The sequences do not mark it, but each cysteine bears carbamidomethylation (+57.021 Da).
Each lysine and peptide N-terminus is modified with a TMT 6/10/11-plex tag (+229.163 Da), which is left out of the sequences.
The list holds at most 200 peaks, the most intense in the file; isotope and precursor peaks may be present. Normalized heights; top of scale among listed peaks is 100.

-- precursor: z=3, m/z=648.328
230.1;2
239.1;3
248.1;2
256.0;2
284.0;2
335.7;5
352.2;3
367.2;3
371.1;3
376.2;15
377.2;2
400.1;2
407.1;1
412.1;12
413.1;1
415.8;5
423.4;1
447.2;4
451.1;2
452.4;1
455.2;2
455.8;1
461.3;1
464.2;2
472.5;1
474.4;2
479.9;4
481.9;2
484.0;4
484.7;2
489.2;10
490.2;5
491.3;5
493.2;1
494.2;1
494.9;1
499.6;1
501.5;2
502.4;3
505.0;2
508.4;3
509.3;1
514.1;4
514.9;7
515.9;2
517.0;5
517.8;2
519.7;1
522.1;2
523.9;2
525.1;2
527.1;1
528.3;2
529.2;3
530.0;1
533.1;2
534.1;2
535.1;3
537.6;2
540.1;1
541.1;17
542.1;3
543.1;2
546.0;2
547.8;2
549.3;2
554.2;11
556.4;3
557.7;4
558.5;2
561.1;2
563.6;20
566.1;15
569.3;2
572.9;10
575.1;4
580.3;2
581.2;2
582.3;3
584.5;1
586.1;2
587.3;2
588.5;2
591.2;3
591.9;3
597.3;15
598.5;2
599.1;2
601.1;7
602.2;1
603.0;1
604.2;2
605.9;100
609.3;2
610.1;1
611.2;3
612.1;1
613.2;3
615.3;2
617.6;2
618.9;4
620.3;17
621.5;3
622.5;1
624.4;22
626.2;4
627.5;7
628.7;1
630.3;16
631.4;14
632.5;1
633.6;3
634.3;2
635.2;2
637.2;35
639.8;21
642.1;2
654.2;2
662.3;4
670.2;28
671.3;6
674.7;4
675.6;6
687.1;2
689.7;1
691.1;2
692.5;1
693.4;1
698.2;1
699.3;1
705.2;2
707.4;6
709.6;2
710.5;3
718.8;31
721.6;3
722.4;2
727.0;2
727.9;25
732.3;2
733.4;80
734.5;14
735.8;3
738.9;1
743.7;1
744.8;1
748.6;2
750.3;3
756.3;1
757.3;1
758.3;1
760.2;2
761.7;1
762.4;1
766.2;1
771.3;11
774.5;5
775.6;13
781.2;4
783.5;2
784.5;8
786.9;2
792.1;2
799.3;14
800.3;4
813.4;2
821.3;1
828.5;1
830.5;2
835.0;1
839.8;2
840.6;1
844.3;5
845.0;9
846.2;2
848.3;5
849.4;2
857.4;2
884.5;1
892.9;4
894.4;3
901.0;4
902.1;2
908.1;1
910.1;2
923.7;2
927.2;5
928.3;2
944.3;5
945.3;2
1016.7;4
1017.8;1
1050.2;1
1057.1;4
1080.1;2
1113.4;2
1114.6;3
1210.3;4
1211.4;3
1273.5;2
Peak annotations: 371.1 (y3) | 489.2 (b3-H2O) | 572.9 (b8++) | 605.9 (y10++) | 620.3 (b4) | 637.2 (b9++) | 670.2 (y6) | 671.3 (y6 M+1) | 718.8 (y12++) | 733.4 (b5) | 734.5 (b5 M+1) | 799.3 (y7) | 1113.4 (y9)
Possible sequences:
1) GGYILPWQEPAMNTH 0.99
Backbone bonds with an ion: 7 of 14; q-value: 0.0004; Species: Mus musculus; Neutral mass: 1941.962 Da; Peptide ends: one end was not made by the enzyme; Order not shown by the fragments: G1-Y3, W7-Q8, P10-M12, N13-H15

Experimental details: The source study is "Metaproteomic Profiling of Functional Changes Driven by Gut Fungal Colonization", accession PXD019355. Taxonomy: Mus musculus. Experimental condition: material: jejunal tissue. Enzyme: trypsin. Instrument: Orbitrap Fusion Lumos; fragmentation: CID. Fragment tolerance: 0.5 m/z.